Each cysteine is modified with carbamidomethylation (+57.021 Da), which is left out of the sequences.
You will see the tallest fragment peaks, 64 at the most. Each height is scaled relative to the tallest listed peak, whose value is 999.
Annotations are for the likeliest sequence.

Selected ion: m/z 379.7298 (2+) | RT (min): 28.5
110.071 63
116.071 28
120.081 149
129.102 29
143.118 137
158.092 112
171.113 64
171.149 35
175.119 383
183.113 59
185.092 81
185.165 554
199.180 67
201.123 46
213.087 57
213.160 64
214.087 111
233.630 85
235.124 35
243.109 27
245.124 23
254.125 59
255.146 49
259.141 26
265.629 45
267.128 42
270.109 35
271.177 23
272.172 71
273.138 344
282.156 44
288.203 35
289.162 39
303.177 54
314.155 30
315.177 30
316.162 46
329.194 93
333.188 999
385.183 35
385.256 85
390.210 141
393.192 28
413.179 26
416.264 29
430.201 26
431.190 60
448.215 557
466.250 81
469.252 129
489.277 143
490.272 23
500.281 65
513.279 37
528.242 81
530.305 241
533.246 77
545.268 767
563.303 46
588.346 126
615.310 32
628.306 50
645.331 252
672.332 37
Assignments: 175.119 (y1); 333.188 (y3); 390.210 (y4); 489.277 (y5); 588.346 (y6); 171.113 (b2); 158.092 (y1-NH3); 245.124 (y2-NH3); 315.177 (y3-H2O); 316.162 (y3-NH3); 143.118 (a2)
Potential peptides:
1. AVVVGASR 0.98
Molecular formula: C32H59N11O10; Calculated monoisotopic mass: 757.4446 Da; Mass error: +0.5 ppm; Explained intensity: 30%; Cleavages seen: 5 of 7; Neutral mass: 757.445 Da

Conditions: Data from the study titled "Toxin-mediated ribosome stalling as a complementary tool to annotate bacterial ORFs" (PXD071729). Material from Mycobacterium tuberculosis H37Rv was analysed. Proteins were cut into peptides with trypsin. The experiment used Orbitrap Eclipse as its mass spectrometer.